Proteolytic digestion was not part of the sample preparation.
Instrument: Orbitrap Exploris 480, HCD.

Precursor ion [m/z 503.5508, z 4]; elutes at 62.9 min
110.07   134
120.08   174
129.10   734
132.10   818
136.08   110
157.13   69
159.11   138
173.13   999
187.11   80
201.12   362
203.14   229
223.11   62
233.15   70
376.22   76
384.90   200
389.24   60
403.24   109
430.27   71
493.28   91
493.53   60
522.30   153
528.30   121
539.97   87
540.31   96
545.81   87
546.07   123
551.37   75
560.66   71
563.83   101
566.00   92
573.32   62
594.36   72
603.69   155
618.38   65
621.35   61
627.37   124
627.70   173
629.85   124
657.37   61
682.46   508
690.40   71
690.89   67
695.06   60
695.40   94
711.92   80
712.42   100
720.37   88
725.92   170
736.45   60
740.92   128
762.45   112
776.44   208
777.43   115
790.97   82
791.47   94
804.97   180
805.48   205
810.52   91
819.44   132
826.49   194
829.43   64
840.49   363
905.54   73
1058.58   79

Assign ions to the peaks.
132.10 y1 +L, 203.14 y2 +A, 682.46 y6, 810.52 y8 +GA, 791.47 y15²⁺, 201.12 b2 +SI, 430.27 b4 +KT, 522.30 b9²⁺, 629.85 b12²⁺ +TGG, 528.30 b15³⁺ +APR, 566.00 b16³⁺ +I, 603.69 b17³⁺ +L, 627.37 b18³⁺ +A, 563.83 b10-H2O²⁺, 173.13 a2, 551.37 PRILA internal, 120.08 imm. F, 627.70 b18³⁺+i

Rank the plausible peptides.
SIKTPRVFNTGGAPRILAL, probability 99%

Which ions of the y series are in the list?
y1, y2, y6, y8 and y15.

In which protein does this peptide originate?
Multifunctional protein CAD (CAD, P27708, Homo sapiens), residues 163 to 181.

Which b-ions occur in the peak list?
b2, b4, b9, b12, b15, b16, b17 and b18.